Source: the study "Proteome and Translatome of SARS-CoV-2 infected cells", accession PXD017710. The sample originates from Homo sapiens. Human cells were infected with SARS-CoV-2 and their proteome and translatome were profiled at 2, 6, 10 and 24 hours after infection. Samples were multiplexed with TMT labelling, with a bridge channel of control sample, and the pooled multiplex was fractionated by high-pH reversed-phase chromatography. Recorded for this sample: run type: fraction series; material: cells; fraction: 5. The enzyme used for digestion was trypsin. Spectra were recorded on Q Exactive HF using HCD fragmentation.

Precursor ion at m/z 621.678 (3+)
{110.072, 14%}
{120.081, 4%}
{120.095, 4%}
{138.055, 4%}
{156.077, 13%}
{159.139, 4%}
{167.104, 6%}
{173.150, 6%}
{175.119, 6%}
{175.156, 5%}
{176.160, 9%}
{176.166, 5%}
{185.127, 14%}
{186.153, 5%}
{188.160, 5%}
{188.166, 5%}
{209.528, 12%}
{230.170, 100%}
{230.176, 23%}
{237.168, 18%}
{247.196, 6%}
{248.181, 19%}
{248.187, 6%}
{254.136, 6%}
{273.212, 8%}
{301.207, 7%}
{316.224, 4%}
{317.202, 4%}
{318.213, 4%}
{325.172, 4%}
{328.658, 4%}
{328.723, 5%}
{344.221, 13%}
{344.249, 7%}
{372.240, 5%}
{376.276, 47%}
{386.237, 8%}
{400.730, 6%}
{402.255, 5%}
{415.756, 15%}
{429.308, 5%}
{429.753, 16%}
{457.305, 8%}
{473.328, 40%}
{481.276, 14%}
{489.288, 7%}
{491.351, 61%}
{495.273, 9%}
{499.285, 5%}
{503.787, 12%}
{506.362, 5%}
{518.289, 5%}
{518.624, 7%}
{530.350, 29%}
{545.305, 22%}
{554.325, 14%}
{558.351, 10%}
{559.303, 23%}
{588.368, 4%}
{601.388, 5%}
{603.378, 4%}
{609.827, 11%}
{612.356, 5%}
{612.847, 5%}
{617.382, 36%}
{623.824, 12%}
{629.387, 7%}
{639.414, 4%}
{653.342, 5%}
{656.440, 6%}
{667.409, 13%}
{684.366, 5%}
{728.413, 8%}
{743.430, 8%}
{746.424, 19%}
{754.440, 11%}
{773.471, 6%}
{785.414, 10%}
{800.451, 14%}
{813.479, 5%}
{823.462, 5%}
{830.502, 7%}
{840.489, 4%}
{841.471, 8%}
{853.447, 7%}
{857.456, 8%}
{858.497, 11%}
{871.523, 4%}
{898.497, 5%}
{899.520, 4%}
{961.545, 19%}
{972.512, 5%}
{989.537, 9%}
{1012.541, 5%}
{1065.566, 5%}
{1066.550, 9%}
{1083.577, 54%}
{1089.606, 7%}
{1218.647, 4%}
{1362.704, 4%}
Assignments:
230.170  whole tag
237.168  y2^2
376.276  y1
386.237  b5^2
429.753  b6^2
473.328  y2
495.273  b7^2
530.350  y3
554.325  b3-17
559.303  b8^2
617.382  y4
623.824  b9^2
667.409  b4-17
728.413  y5-18
746.424  y5
754.440  b5-17
830.502  a6
840.489  b6-18
841.471  b6-17
857.456  y6-17
858.497  b6
961.545  a7
972.512  b7-17
989.537  b7
Candidate sequences:
* [TMT6plex]-RQGISSMQESGPK[TMT6plex] [99%]
Modified residues: a TMT 6/10/11-plex tag on the N-terminus and a TMT 6/10/11-plex tag on K13
Formula: C72[13C]8H137N21[15N]2O25S
Intensity explained: 42%
Bond coverage: 8 of 12
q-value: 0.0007
Source protein: Transcription initiation factor IIE subunit beta (GTF2E2, P29084)
Taxon: Homo sapiens
Order not fixed by the main ion series: R1-S5